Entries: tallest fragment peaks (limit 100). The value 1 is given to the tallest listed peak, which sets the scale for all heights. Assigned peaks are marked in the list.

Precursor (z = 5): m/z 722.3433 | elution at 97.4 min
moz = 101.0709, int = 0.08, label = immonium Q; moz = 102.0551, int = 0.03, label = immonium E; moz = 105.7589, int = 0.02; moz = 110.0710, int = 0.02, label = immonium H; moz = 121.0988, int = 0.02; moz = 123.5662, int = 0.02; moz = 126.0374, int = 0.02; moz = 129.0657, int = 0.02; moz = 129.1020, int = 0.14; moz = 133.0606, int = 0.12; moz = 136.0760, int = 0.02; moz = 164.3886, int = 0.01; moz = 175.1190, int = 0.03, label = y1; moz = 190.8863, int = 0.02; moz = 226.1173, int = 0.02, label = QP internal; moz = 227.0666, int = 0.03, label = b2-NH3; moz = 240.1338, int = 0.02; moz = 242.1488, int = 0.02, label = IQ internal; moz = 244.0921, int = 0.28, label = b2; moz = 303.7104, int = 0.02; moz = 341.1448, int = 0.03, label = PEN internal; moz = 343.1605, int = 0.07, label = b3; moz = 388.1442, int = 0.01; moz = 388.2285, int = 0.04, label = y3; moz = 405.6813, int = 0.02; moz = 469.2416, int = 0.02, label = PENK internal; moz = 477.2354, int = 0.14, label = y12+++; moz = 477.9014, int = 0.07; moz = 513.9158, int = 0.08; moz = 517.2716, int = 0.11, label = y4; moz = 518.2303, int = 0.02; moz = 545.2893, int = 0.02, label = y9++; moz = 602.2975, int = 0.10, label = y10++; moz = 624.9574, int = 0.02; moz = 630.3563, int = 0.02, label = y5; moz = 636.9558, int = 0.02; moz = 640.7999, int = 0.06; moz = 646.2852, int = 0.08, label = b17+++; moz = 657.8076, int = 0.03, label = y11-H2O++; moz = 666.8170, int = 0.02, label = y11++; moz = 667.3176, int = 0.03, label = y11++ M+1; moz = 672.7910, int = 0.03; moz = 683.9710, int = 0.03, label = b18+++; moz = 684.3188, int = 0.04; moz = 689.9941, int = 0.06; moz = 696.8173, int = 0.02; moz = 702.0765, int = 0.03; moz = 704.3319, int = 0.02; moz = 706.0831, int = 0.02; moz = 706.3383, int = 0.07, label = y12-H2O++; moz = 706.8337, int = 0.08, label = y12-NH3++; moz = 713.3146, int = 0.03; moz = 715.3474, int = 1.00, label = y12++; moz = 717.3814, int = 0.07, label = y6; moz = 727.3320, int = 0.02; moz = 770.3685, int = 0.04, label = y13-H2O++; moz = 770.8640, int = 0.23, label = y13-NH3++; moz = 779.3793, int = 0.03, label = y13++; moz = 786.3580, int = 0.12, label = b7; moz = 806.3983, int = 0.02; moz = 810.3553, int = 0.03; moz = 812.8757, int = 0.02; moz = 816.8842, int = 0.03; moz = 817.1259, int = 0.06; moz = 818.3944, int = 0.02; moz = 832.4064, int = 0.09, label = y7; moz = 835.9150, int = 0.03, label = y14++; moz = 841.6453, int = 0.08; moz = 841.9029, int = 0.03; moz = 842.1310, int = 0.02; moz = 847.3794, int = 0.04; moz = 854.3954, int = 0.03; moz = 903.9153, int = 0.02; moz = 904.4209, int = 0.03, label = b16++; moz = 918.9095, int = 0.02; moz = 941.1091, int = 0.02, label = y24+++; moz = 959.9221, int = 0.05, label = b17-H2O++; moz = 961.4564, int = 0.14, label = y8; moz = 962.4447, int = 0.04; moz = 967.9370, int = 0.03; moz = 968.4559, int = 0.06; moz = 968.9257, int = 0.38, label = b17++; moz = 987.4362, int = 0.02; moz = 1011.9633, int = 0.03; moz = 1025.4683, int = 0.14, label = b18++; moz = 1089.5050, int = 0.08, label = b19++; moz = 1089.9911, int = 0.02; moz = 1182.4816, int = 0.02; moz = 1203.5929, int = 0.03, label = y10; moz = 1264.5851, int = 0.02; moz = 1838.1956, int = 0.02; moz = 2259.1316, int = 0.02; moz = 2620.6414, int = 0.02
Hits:
- DQVAEKDPTQHKEDEGEIQPENKEDSIENVR at M+1 - 0.90
PTMs: none
Formula: C148H236N44O61
Theoretical neutral mass: 3605.6718 Da
Bond coverage: 17 of 30
Source protein: Shootin-1 (SHTN1, A0MZ66)
Protein positions: 594-624
Observed mass: 3606.680 Da (M+1 peak)
Order not fixed by the main ion series: D1-Q2, A4-D7, P8-G16, N29-V30

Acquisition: This one is from Homo sapiens. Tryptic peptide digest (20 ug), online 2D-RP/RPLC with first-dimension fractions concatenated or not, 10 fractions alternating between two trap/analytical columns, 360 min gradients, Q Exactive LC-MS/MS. Conditions of this sample: fraction: 01. Protease for the digest: trypsin. Fragmentation method: HCD.